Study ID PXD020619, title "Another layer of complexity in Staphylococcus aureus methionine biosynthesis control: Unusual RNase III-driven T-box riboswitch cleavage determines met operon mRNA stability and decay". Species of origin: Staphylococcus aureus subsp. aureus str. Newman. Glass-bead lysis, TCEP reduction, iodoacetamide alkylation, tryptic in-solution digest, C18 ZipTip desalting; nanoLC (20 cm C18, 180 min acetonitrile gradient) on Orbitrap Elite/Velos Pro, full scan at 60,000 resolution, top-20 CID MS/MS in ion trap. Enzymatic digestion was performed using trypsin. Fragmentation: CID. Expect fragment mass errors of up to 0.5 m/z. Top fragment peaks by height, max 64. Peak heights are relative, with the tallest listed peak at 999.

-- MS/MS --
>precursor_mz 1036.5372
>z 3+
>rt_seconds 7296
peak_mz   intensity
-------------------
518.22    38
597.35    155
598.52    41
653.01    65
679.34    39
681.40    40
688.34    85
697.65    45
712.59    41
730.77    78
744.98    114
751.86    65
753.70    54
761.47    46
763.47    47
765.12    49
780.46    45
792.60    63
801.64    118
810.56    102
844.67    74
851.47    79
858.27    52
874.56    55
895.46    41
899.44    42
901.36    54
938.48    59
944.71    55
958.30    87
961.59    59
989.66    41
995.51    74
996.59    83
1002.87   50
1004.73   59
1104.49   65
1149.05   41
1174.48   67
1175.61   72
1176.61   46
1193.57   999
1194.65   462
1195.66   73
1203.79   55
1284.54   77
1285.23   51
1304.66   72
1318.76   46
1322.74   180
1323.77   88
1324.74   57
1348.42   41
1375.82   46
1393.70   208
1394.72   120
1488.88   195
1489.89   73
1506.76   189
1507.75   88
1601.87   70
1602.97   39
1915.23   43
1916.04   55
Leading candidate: LLADKGYLDDVDGLIIAEPTGSGIYYAHK
Confidence: near certain, 99%
Runners-up: none close
Modified residues: none; Formula: C142H219N33O45; Calculated monoisotopic mass: 3106.5863 Da; Matched intensity: 68%; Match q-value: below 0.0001; Protein: Probable succinyl-diaminopimelate desuccinylase (dapE, Q931I4); Precursor neutral mass: 3106.590 Da
Annotation: y_4 518.22, y_11^2+ or y_17^3+ 597.35, y_5 681.40, b_13^2+ 688.34, b_14^2+ or y_14-18^2+ 744.98, b_7 761.47, b_15^2+ or y_15-18^2+ 801.64, y_15^2+ 810.56, y_7 851.47, b_8 874.56, y_17^2+ 895.46, y_8 938.48, b_18^2+ 958.30, b_9 989.66, y_9 995.51, b_10 1104.49, y_11 1193.57, y_11 isotope 1194.65, b_11 1203.79, y_12-18 1304.66, b_12 1318.76, y_12 1322.74, y_12 isotope 1323.77, y_25^2+ 1348.42, y_13 1393.70, y_13 isotope 1394.72, b_14 or y_28-18^2+ 1488.88, y_14 1506.76, y_14 isotope 1507.75, b_15 1601.87, b_15 isotope 1602.97